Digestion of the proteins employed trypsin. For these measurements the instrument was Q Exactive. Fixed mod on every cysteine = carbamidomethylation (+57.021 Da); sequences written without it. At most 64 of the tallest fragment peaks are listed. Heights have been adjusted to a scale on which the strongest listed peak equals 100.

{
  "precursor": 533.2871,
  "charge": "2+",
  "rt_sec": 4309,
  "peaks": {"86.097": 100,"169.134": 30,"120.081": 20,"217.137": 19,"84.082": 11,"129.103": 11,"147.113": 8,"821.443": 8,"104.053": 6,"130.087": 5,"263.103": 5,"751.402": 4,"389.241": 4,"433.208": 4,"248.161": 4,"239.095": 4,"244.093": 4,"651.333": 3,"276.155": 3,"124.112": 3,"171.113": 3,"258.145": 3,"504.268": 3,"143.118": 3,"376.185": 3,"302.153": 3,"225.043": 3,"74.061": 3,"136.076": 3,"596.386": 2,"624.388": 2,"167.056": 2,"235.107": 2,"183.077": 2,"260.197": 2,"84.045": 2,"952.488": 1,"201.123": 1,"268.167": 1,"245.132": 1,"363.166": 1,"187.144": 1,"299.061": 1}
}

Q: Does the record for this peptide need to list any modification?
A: No reportable modification.

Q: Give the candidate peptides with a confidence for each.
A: {"IMGLFDLEK": 0.99}

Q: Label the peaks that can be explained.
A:
y1	147.11
y2	276.16
y3	389.24
y4	504.27
y5	651.33
y7	821.44
y8	952.49
b2	245.13
b3	302.15
y1-H2O	129.10
y1-NH3	130.09
y2-H2O	258.15
a2	217.14
int GL-CO	143.12
int GL	171.11
int FD-CO	235.11
int FD	263.10
int LFD	376.19
int GLFD	433.21
imm(E-H2O)	84.05
imm(K-NH3)	84.08
imm(L/I)	86.10
imm(M)	104.05
imm(F)	120.08